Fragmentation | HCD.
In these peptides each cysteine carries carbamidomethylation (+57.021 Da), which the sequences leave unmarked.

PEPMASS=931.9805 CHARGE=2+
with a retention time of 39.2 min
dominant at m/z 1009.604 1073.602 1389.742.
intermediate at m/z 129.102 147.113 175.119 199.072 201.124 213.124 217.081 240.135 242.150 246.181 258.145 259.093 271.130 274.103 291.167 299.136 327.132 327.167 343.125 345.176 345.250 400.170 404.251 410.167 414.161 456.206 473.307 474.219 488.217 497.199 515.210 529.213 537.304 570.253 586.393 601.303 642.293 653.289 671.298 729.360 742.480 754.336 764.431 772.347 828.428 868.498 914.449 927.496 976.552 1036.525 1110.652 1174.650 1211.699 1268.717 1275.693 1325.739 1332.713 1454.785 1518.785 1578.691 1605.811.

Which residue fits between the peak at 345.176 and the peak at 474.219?
Subtraction gives 129.043, which matches the residue mass of glutamate (E) (129.043).

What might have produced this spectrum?
SGLSEGGTTPSM[Oxidation]GVLQVVK 99%

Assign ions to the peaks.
{"147.113": "y1", "246.181": "y2", "345.250": "y3", "473.307": "y4", "586.393": "y5", "742.480": "y7", "976.552": "y9", "1073.602": "y10", "537.304": "y10 2+", "1174.650": "y11", "1275.693": "y12", "1332.713": "y13", "1389.742": "y14", "1518.785": "y15", "1605.811": "y16", "258.145": "b3", "345.176": "b4", "474.219": "b5", "129.102": "y1-H2O", "1009.604": "y10-CH4SO", "1110.652": "y11-CH4SO", "1211.699": "y12-CH4SO", "1268.717": "y13-CH4SO", "1325.739": "y14-CH4SO", "1454.785": "y15-CH4SO", "240.135": "b3-H2O", "327.167": "b4-H2O", "456.206": "b5-H2O", "570.253": "b7-H2O", "671.298": "b8-H2O", "772.347": "b9-H2O", "199.072": "internal SE-H2O", "201.124": "internal LS", "217.081": "internal SE", "242.150": "internal LQ", "274.103": "internal SEG", "488.217": "internal PSM[Oxidation]GV", "601.303": "internal PSM[Oxidation]GVL"}

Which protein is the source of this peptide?
Copper homeostasis protein cutC homolog (CUTC, Q9NTM9), residues 53 to 71.

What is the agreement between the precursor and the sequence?
The calculated m/z is 931.9800, so the error is +0.5 ppm.